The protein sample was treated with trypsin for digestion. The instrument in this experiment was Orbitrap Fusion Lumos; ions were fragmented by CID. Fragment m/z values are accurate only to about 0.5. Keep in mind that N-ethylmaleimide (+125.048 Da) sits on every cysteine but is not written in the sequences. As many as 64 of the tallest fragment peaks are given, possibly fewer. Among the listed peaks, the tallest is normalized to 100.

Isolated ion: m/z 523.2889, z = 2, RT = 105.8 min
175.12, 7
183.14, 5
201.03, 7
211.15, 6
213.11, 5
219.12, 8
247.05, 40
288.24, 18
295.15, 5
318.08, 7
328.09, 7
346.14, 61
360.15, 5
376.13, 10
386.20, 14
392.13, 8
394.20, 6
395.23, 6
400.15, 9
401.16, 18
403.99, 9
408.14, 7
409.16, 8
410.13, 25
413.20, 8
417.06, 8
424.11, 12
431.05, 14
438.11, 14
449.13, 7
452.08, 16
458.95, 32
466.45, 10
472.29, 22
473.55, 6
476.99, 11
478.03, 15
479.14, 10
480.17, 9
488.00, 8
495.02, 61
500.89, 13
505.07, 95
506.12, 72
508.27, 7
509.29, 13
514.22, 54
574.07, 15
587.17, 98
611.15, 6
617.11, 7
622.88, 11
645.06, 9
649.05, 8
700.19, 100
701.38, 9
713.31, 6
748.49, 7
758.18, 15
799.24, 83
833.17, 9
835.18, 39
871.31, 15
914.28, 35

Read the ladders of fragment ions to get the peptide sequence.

Precursor neutral mass is 1044.563 Da (m/z 523.2889, charge state 2+).

y ions read from the C-terminal end; the starting point is water plus a proton (19.018):
y1 175.12: +156.10 = R
y2 288.24: +113.12 = L/I
y3 401.16: +112.92 = L/I
y4 472.29: +71.13 = A
y5 587.17: +114.88 = D
y6 700.19: +113.02 = L/I
y7 799.24: +99.05 = V
y8 914.28: +115.04 = D
End of the y ladder to MH+: 131.29 = M

Take a proton (1.007) as the start and read the b series from the N-terminus:
b2 247.05: +246.04 = possibly D + M, or F + V, or M(+15.99) + V (order not shown)
b3 346.14: +99.09 = V
b4 458.95: +112.81 = L/I
b5 574.07: +115.12 = D
b6 645.06: +70.99 = A
b7 758.18: +113.12 = L/I
b8 871.31: +113.13 = L/I
Final b -> MH+ less water: 156.25 = R

Peptide: MDVLDALLR | calculated mass: 1044.564 Da. The ladders do not distinguish L from I.

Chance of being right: 0.99
Assigned peaks: y6 = 700.19 | y5 = 587.17 | y7 = 799.24 | b3 = 346.14 | p-H2O++ = 514.22 | b2 = 247.05 | y8 = 914.28 | b4 = 458.95 | y4 = 472.29 | y3 = 401.16 | y2 = 288.24 | b8 = 871.31 | b7 = 758.18 | b5 = 574.07 | b6 = 645.06 | y6 13C = 701.38 | y7++ = 400.15 | a6 = 617.11 | y1 = 175.12 | a3 = 318.08 | b3-H2O = 328.09